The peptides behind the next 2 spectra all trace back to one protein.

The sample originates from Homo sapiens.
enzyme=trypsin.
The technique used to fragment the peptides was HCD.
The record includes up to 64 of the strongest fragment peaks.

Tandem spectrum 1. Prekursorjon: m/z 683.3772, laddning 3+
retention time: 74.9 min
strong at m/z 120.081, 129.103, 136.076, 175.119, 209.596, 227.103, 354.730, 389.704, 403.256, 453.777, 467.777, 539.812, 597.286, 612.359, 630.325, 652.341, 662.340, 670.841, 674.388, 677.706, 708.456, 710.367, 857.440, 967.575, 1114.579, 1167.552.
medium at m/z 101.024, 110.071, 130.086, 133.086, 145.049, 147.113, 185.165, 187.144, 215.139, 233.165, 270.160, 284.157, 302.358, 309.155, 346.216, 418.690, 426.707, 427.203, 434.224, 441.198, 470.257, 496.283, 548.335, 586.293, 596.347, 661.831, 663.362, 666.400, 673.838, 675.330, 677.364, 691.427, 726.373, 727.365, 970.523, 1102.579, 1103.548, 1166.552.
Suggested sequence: KVRPLNPEGSLFLYGTEK 99%
Ions assigned: 120.08 = imm(F), 129.10 = y1-18, 130.09 = y1-17, 136.08 = imm(Y), 147.11 = y1, 227.10 = int(PE), 346.22 = b6-17^2, 354.73 = b6^2, 403.26 = b7^2, 434.22 = y4, 467.78 = b8^2, 496.28 = b9^2, 596.35 = b11^2, 597.29 = y5, 661.83 = y12-18^2, 670.84 = y12^2, 677.36 = prec-18^3, 677.71 = prec-17^3, 691.43 = b6-17, 708.46 = b6, 710.37 = y6, 857.44 = y7, 970.52 = y8, 1114.58 = y10

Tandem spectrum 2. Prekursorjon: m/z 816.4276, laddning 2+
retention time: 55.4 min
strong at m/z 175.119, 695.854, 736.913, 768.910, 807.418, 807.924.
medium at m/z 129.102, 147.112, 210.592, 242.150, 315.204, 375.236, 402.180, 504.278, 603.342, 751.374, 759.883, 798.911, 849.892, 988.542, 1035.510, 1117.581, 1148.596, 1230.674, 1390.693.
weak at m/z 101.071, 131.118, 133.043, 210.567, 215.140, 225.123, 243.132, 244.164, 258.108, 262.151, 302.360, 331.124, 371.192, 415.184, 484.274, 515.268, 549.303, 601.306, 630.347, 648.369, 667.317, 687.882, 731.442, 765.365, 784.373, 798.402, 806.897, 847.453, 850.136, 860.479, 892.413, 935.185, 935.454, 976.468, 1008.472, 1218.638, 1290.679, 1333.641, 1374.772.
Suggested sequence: LQC(+57.02)LEQEKVELSR 99%
Ions assigned: 101.07 = imm(Q), 133.04 = imm(C(cam)), 175.12 = y1, 215.14 = int(LE-28), 225.12 = b2-17, 242.15 = b2, 243.13 = int(LE), 258.11 = int(EQ), 262.15 = y2, 371.19 = int(LEQ), 375.24 = y3, 402.18 = b3, 504.28 = y4, 515.27 = b4, 603.34 = y5, 695.85 = y11^2, 731.44 = y6, 751.37 = y12-17^2, 759.88 = y12^2, 807.42 = prec-18^2, 807.92 = prec-18^2 isotope, 860.48 = y7, 988.54 = y8, 1117.58 = y9, 1230.67 = y10, 1390.69 = y11

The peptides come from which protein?
Serine/threonine-protein kinase MRCK gamma (CDC42BPG, Q6DT37).